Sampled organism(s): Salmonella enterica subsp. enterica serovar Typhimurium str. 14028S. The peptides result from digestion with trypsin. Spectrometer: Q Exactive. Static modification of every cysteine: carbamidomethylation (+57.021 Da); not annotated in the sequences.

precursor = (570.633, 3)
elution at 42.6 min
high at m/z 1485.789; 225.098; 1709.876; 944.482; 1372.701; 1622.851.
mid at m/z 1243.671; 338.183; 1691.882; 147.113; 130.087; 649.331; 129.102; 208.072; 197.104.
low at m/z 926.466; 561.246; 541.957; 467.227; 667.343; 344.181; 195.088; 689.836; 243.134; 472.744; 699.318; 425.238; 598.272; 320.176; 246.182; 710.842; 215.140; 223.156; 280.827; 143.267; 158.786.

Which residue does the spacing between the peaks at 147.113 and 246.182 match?
Taking the difference yields 99.069, in agreement with valine (V), residue mass 99.068.

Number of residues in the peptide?
Residue count: 15.

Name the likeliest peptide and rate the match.
SHIETVVPDRNDTVK (99%)

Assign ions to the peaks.
y1-18 (129.102); y1-17 (130.087); y1 (147.113); a2 (197.104); int IE-28 (215.140); b2 (225.098); int IE (243.134); y2 (246.182); b3 (338.183); int IET (344.181); b4 (467.227); y8^2 (472.744); b6-18 (649.331); b6 (667.343); y8-18 (926.466); y8 (944.482); y11 (1243.671); y12 (1372.701); y13 (1485.789); y14 (1622.851); prec (1709.876)

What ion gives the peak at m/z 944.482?
m/z: 944.482 | Ion: y8 | Description: the last 8 residues (PDRNDTVK), charge 1+

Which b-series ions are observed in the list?
b2, b3, b4 and b6.